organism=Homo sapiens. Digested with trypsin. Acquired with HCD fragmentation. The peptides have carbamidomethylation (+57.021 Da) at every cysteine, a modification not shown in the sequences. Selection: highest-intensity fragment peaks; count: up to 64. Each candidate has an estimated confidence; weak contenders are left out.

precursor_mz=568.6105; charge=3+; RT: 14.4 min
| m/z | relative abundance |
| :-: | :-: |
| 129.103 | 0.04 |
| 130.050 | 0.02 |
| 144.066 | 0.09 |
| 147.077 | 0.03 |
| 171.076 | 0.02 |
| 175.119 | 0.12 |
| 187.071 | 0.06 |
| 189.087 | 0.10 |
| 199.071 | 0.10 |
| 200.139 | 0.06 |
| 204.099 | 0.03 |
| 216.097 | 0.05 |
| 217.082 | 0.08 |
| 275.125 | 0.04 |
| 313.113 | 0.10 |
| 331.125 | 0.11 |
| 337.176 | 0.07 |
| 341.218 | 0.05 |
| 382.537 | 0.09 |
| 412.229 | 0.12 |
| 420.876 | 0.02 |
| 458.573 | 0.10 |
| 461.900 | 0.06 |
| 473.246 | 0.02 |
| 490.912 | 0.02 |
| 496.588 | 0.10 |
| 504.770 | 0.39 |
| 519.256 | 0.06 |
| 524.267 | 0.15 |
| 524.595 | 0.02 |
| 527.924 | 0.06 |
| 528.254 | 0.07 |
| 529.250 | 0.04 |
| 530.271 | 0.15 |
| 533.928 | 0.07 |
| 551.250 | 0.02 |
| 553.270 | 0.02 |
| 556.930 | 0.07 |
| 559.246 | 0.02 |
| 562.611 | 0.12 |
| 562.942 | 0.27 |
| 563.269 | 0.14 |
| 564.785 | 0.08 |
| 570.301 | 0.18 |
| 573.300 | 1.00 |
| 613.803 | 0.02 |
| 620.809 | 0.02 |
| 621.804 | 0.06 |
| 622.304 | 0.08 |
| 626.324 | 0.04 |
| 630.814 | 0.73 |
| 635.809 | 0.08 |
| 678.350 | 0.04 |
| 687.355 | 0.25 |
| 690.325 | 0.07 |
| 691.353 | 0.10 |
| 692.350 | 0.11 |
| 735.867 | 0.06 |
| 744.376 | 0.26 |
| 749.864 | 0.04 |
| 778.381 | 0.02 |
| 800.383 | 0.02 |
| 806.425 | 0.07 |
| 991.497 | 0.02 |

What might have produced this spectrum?
* DTNIDHGQPRPPSNR (99%)

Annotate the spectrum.
175.119 = y1; 189.087 = a2; 199.071 = b2-H2O; 216.097 = internal TN; 217.082 = b2; 313.113 = b3-H2O; 331.125 = b3; 412.229 = y7²⁺; 458.573 = y12³⁺; 473.246 = y4; 496.588 = y13³⁺; 504.770 = y9²⁺; 530.271 = y14³⁺; 553.270 = y5-NH3; 562.611 = parent-H2O³⁺; 562.942 = parent-NH3³⁺; 564.785 = y10-NH3²⁺; 570.301 = y5; 573.300 = y10²⁺; 621.804 = y11-H2O²⁺; 622.304 = y11-NH3²⁺; 630.814 = y11²⁺; 678.350 = y12-H2O²⁺; 687.355 = y12²⁺; 735.867 = y13-NH3²⁺; 744.376 = y13²⁺; 806.425 = y7-NH3